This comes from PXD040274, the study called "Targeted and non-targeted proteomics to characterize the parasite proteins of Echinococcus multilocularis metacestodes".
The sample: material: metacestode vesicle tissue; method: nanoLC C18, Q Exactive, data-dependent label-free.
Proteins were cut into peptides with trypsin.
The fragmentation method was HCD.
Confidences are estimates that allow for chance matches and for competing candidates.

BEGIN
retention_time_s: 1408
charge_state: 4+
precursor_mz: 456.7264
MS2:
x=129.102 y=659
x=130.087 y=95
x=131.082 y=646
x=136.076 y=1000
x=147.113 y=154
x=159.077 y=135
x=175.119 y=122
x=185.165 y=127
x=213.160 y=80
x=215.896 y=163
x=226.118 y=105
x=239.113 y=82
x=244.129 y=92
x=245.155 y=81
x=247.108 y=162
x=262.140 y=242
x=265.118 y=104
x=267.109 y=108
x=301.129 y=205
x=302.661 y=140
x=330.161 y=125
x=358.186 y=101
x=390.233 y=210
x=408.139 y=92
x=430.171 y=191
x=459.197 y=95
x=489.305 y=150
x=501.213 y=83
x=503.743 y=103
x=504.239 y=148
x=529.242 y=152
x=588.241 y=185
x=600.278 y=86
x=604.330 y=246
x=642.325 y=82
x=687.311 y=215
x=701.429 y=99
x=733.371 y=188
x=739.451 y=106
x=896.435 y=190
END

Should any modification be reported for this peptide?
None to report.

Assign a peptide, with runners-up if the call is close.
SAYHEVLQYEDVKDK
Estimated probability: 99%

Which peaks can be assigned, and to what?
129.10 is y1-H2O, 130.09 is y1-NH3, 131.08 is a2, 136.08 is immonium Y, 147.11 is y1, 159.08 is b2, 185.17 is VL-CO internal, 213.16 is VL internal, 239.11 is HE-CO internal, 244.13 is y2-H2O, 245.16 is y4++, 262.14 is y2, 267.11 is HE internal, 301.13 is YH internal, 358.19 is y6-H2O++, 390.23 is y3, 408.14 is YED internal, 430.17 is YHE internal, 459.20 is b4, 489.31 is y4, 501.21 is AYHE internal, 503.74 is y8-H2O++, 504.24 is y8-NH3++, 529.24 is YHEV internal, 588.24 is b5, 604.33 is y5, 687.31 is b6, 733.37 is y6, 896.44 is y7

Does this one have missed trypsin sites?
1; cleavage was missed after K13.

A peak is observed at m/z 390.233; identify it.
m/z 390.233 is y3: the last 3 residues (KDK), charge 1+.

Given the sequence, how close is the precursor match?
The calculated m/z comes out at 456.7257, for an error of +1.5 ppm.